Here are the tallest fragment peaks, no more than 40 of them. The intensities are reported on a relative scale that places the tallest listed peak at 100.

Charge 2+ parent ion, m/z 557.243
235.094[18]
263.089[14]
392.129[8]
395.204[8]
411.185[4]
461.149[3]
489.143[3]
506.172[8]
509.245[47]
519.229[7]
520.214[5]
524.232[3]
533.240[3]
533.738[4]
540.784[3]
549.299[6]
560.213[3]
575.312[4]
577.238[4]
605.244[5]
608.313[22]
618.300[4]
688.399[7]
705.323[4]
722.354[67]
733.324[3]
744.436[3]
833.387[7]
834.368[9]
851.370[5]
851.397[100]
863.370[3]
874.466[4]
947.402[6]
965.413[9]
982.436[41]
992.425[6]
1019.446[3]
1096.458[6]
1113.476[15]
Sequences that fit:
* MMENVNYGR 99%
Formula: C45H72N14O15S2; Intensity explained: 80%; Bonds covered: 6 of 8; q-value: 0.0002; Observed mass: 1112.471 Da; Specificity: one end was not made by the enzyme; Order not shown by the fragments: Y7-R9
Identified fragments: y3 at 395.20, y4 at 509.25, y5 at 608.31, y6 at 722.35, y7 at 851.40, y8 at 982.44, b2 at 263.09, b3 at 392.13, b4 at 506.17, b5 at 605.24, y6-17 at 705.32, y7-18 at 833.39, y7-17 at 834.37, y8-17 at 965.41, b4-17 at 489.14, a2 at 235.09, p at 1113.48

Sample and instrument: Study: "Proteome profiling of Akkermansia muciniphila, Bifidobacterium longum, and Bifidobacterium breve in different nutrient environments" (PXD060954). Derived from Akkermansia muciniphila ATCC BAA-835. Conditions of this sample: strain: ATCC BAA-835; treatment: monoculture; medium: BHI base medium; material: cell pellet; time: 24 h. Enzymatic digestion was performed using trypsin. Instrument used: timsTOF Pro.